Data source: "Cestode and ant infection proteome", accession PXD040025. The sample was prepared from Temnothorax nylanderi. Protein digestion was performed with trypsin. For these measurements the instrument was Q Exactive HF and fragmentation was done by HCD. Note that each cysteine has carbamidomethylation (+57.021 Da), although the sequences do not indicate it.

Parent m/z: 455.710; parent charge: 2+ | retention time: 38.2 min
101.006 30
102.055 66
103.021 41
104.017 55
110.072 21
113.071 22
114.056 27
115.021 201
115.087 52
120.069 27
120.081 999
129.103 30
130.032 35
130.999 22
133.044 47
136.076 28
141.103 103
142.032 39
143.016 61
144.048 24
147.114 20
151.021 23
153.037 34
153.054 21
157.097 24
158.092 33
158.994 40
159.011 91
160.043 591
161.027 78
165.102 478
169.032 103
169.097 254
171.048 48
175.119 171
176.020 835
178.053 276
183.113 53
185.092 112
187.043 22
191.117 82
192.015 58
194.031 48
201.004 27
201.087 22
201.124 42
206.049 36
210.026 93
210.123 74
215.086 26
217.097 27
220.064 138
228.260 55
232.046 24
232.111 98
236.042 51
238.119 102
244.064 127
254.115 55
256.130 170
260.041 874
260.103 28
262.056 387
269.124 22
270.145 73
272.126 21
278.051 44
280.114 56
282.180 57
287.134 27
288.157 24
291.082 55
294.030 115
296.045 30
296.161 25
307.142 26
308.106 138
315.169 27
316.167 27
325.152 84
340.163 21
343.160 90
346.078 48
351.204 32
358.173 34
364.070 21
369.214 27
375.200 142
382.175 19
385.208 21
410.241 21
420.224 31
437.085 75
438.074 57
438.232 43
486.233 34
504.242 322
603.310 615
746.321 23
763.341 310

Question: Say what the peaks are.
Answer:
y1 +R 175.119
y3 +AE 375.200
y4 +E 504.242
y5 +V 603.310
y6 +C 763.341
y6^2 382.175
b2 +FC 308.106
y1-17 158.092
y2-17 287.134
y3-17 358.173
y4-18 486.233
y6-17 746.321
a2 280.114
imm E 102.055
imm F 120.081
imm C(cam) 133.044

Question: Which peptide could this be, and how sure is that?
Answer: FCVEAER [99%]

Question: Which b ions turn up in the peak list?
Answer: b2.

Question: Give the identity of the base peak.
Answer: The peak at m/z 120.081 is assigned to imm F, which represents the immonium ion of phenylalanine.

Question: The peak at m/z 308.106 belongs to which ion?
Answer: m/z 308.106 corresponds to b2, i.e. the first 2 residues (FC), charge 1+.

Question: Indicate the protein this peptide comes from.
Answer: Uncharacterized protein LOC112459757 isoform X1 (LOC112459757, A0A6J1QGM3, Temnothorax curvispinosus), residues 1076 to 1082; it is shared, with other genes numbering 1.